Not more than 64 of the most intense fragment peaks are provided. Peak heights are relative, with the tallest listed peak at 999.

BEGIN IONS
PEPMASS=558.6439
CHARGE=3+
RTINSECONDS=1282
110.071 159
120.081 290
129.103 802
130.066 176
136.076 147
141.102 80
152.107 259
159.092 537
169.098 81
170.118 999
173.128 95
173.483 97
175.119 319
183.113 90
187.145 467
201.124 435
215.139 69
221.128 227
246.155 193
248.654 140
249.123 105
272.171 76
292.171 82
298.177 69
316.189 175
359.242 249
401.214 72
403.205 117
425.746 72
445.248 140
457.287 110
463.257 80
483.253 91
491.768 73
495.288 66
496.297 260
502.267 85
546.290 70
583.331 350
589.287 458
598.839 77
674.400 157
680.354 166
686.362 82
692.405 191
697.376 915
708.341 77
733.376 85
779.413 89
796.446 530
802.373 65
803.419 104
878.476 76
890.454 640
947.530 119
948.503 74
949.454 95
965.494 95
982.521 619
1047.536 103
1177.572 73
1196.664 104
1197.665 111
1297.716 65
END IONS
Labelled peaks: 175.119 y1, 246.155 y2, 359.242 y3, 496.297 y4, 248.654 y4++, 583.331 y5, 292.171 y5++, 697.376 y6, 796.446 y7, 982.521 y8, 491.768 y8++, 316.189 b2, 463.257 b3, 692.405 b5, 878.476 b6, 546.290 b8++, 680.354 y6-NH3, 779.413 y7-NH3, 965.494 y8-NH3, 483.253 y8-NH3++, 298.177 b2-H2O, 445.248 b3-H2O, 674.400 b5-H2O, 187.145 a1, 221.128 int TF-CO, 249.123 int TF, 110.071 imm(H), 120.081 imm(F), 159.092 imm(W)
Top candidate: K[hydroxyisobutyryl]TFTKWVNSHLAR (80%); KTFTK[hydroxyisobutyryl]WVNSHLAR (5%)

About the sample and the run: The sample was taken from Mus musculus. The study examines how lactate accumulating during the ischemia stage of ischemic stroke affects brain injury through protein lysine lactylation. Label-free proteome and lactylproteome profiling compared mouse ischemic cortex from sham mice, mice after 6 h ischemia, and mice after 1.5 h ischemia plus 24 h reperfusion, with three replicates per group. The peptides come from proteins digested with trypsin. Fragmentation by HCD; spectra measured on Q Exactive Plus.